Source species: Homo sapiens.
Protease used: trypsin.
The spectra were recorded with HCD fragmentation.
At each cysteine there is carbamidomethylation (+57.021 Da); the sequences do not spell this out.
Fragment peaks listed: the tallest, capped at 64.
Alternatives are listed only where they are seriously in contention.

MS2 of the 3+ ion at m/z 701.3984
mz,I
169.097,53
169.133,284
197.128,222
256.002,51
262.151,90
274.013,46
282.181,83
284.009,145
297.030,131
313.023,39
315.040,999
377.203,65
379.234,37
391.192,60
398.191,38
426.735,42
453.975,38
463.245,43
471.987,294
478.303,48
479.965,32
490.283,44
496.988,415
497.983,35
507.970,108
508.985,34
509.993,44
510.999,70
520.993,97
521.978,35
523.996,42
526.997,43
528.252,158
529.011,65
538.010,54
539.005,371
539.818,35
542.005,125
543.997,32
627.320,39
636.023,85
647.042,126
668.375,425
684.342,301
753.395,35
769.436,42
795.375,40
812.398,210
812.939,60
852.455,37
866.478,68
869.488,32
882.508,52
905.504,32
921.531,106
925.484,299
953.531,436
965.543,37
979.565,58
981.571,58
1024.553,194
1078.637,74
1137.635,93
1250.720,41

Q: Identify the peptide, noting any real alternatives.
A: {"VPPAIVQM(ox)LLVLQGVHESR": "almost certain"}

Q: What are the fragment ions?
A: a2 at 169.13; b2 at 197.13; y2 at 262.15; internal PAI at 282.18; internal PPAI at 379.23; y3 at 391.19; y7-NH3++ at 398.19; y8++ at 463.25; b5 at 478.30; y4 at 528.25; y5 at 627.32; y17+++ at 636.02; y18+++ at 668.38; y6 at 684.34; y7-NH3 at 795.38; y7 at 812.40; y14++ at 812.94; b8 at 852.46; y15++ at 869.49; y17-CH4SO++ at 921.53; y8 at 925.48; y17++ at 953.53; b9 at 965.54; y9 at 1024.55; b10 at 1078.64; y10 at 1137.64; y11 at 1250.72